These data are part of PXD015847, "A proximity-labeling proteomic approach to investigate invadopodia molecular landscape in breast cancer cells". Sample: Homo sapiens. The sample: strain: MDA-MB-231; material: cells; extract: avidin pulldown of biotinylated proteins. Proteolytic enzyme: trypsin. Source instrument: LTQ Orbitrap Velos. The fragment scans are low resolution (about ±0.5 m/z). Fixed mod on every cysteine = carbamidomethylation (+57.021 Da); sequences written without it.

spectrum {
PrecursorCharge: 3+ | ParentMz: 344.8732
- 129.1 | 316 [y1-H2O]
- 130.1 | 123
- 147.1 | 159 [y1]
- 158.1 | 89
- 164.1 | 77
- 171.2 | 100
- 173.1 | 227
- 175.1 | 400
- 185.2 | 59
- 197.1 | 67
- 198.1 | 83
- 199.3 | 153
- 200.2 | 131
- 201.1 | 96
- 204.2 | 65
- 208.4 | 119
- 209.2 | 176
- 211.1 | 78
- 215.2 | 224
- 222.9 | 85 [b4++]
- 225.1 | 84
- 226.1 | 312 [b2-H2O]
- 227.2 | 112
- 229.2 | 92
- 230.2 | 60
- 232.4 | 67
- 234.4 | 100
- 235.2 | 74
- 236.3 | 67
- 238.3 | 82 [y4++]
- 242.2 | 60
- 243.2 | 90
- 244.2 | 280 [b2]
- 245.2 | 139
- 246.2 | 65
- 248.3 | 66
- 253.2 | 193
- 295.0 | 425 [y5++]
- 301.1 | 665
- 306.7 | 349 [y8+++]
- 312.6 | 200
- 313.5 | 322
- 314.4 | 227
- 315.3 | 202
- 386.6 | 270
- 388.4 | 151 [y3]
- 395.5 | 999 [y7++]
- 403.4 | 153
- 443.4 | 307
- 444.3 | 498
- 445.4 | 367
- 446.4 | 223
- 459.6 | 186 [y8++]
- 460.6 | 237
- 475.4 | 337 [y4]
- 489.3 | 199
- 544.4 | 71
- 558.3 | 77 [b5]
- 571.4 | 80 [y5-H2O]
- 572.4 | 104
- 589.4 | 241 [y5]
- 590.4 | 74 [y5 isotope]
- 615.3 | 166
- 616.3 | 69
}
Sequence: DKSINSLKK (0.98)
Calculated mass: 1031.5975 Da; Share of listed intensity explained: 35%; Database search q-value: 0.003; Source protein: Antiviral innate immune response effector IFIT1 (IFIT1, P09914); Position in protein: 416-424; Species: Homo sapiens; Neutral mass: 1031.598 Da; Order taken from the database: S3-I4, L7-K8